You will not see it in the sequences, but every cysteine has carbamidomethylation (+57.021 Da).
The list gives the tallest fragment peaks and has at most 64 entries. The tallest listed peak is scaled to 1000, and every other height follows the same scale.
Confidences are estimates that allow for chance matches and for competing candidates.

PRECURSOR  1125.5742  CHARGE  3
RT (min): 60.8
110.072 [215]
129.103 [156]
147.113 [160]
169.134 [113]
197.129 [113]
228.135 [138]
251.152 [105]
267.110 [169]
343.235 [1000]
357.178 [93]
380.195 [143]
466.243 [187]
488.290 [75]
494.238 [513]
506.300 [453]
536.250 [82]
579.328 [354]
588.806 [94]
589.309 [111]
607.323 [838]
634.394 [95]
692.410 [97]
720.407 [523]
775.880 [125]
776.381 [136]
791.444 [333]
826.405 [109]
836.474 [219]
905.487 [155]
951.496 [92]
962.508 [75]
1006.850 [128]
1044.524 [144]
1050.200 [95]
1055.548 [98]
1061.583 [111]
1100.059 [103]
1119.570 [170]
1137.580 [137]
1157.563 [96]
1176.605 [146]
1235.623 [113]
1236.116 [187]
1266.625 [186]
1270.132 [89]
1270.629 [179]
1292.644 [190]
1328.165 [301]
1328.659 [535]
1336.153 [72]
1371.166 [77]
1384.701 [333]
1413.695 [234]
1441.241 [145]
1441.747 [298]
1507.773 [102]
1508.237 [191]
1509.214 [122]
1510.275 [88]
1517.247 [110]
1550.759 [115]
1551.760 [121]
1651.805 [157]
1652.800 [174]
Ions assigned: 147.11: y1+; 343.24: y3+; 506.30: y4+; 634.39: y5+; 836.47: y7+; 951.50: y8+; 1137.58: y9+; 1266.63: y10+; 1413.70: y11+; 1550.76: y12+; 775.88: y12++; 1651.81: y13+; 826.41: y13++; 1100.06: y18++; 1157.56: y19++; 1235.62: y21++; 1292.64: y22++; 1328.17: y23++; 1384.70: y24++; 1441.24: y25++; 1006.85: y26+++; 228.14: b2+; 357.18: b3+; 494.24: b4+; 607.32: b5+; 720.41: b6+; 791.44: b7+; 905.49: b8+; 962.51: b9+; 1061.58: b10+; 1176.61: b11+; 588.81: b11++; 1119.57: b20++; 1270.13: b22++; 1371.17: b24++; 129.10: y1-H2O+; 488.29: y4-H2O+; 589.31: b5-H2O+; 1508.24: b26-NH3++; 466.24: a4+; 579.33: a5+; 692.41: a6+; 169.13: int PV-CO; 197.13: int PV; 251.15: int HL; 267.11: int EH; 380.20: int EHL; 110.07: immonium H; 776.38: y12++ isotope; 1236.12: y21++ isotope; 1270.63: b22++ isotope; 1328.66: y23++ isotope; 1441.75: y25++ isotope; 1551.76: y12+ isotope; 1652.80: y13+ isotope
Sequence: VQEHLLANGVDLTSFVTHFEWDMAKYPVK - near certain, 99%
Elemental formula: C156H232N38O44S; Mass error: +6.0 ppm; Matched intensity: 93%; Bonds covered: 21 of 28; Source protein: V-type proton ATPase subunit C 2 (ATP6V1C2, Q8NEY4); Species: Homo sapiens; Residues the ladder does not order: V1-Q2, L12-V16, M23-A24, P27-V28

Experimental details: The sample comes from Homo sapiens. For digestion, trypsin was used. Fragmentation was carried out by HCD.